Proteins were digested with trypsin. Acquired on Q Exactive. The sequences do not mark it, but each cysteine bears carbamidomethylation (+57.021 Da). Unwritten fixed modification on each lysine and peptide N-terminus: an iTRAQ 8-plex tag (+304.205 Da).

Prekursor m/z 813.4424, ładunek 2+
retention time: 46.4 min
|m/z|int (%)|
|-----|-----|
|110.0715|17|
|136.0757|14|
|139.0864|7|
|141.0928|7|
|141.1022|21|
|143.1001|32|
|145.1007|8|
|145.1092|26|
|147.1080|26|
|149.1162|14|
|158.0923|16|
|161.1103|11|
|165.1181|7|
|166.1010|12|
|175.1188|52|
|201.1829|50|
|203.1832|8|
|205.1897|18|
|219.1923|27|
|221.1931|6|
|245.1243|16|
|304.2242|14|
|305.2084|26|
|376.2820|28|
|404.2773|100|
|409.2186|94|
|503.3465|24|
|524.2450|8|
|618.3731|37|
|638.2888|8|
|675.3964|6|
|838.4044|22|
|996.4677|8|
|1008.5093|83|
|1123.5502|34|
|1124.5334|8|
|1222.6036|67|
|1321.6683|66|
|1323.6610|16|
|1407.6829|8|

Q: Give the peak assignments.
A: {"158.0923": "y1-NH3", "175.1188": "y1", "245.1243": "y2-NH3", "376.2820": "a1", "404.2773": "b1", "409.2186": "y3", "503.3465": "b2", "524.2450": "y4", "618.3731": "b3", "638.2888": "y5", "675.3964": "b4", "838.4044": "y7", "1008.5093": "y9", "1222.6036": "y11"}

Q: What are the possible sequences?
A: VVDGLSINDFSR (confidence 0.99)

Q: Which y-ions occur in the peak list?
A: y1, y3, y4, y5, y7, y9 and y11.

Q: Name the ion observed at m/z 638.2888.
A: m/z 638.2888 is identified as y5, representing the last 5 residues (NDFSR), charge 1+.